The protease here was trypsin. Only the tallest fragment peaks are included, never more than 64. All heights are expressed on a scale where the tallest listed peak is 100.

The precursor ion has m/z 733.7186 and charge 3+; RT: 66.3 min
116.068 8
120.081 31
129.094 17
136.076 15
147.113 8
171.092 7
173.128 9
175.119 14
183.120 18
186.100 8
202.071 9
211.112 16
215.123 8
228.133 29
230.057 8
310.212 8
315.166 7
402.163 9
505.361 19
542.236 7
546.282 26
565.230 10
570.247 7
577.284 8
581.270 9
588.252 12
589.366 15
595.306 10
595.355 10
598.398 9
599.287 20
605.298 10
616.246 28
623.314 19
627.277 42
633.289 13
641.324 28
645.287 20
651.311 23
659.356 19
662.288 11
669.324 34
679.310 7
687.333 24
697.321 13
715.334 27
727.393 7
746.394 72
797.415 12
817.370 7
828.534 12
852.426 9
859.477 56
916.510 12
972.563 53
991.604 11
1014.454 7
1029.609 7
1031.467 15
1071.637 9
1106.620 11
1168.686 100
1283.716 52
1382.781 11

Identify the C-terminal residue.
Arginine (R).

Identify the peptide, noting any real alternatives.
LNSTDTNAVDPVLLSIFSHR (0.99)

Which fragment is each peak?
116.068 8 ?
120.081 31 immonium F
129.094 17 ?
136.076 15 ?
147.113 8 ?
171.092 7 ?
173.128 9 ?
175.119 14 y(1)
183.120 18 ?
186.100 8 ?
202.071 9 ?
211.112 16 ?
215.123 8 ?
228.133 29 b(2)
230.057 8 ?
310.212 8 internal PVL
315.166 7 b(3)
402.163 9 internal DTNA
505.361 19 ?
542.236 7 ?
546.282 26 y(4)
565.230 10 ?
570.247 7 ?
577.284 8 ?
581.270 9 ?
588.252 12 ?
589.366 15 ?
595.306 10 ?
595.355 10 ?
598.398 9 ?
599.287 20 ?
605.298 10 ?
616.246 28 ?
623.314 19 ?
627.277 42 ?
633.289 13 ?
641.324 28 ?
645.287 20 ?
651.311 23 ?
659.356 19 y(5)
662.288 11 ?
669.324 34 ?
679.310 7 ?
687.333 24 ?
697.321 13 ?
715.334 27 ?
727.393 7 ?
746.394 72 y(6)
797.415 12 ?
817.370 7 b(8)
828.534 12 ?
852.426 9 ?
859.477 56 y(7)
916.510 12 ?
972.563 53 y(8)
991.604 11 ?
1014.454 7 ?
1029.609 7 ?
1031.467 15 b(10)
1071.637 9 y(9)
1106.620 11 ?
1168.686 100 y(10)
1283.716 52 y(11)
1382.781 11 y(12)